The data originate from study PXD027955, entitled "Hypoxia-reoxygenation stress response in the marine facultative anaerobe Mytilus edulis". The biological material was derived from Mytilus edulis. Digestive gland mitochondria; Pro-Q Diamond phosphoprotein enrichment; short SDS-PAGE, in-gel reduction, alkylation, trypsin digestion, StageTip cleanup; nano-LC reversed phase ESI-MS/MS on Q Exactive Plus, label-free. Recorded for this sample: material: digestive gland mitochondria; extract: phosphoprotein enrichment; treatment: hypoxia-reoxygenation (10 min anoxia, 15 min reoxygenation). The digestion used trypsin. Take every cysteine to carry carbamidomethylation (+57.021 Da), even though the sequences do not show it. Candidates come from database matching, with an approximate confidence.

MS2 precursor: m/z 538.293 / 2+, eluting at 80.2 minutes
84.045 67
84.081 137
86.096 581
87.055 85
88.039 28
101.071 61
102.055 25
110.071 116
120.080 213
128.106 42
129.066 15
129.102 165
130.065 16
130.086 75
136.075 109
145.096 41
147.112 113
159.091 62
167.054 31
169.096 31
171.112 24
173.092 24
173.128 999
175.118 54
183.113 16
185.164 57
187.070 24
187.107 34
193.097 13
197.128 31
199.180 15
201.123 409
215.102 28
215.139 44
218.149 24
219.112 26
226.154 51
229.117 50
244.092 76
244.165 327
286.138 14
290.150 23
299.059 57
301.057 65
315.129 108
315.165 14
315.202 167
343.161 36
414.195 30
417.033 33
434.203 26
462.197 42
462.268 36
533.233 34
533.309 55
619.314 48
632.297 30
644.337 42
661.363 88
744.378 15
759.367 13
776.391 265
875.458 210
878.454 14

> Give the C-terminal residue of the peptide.
Lysine, K.

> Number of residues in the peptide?
Residue count: 10.

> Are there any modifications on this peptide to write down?
No reportable modification.

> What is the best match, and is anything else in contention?
SLVDQAFAPK
Confidence in the match: firm, 99%

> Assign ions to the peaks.
Q-NH3 immonium: 84.045
K-NH3 immonium: 84.081
L/I immonium: 86.096
D immonium: 88.039
Q immonium: 101.071
F immonium: 120.080
y(1)-H2O: 129.102
y(1)-NH3: 130.086
y(1): 147.112
AP internal: 169.096
a(2): 173.128
b(2)-H2O: 183.113
VD-CO internal: 187.107
b(2): 201.123
VD internal: 215.102
AF internal: 219.112
y(2)-H2O: 226.154
DQ internal: 244.092
y(2): 244.165
AFA internal: 290.150
DQA internal: 315.129
y(3): 315.202
VDQ internal: 343.161
VDQA internal: 414.195
DQAF internal: 462.197
y(4): 462.268
y(5): 533.309
y(6)-NH3: 644.337
y(6): 661.363
y(7)-NH3: 759.367
y(7): 776.391
y(8): 875.458

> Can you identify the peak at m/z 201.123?
The annotation at m/z 201.123 is b(2), which stands for the first 2 residues (SL), charge 1+.

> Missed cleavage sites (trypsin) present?
There are none.

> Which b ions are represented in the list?
b2.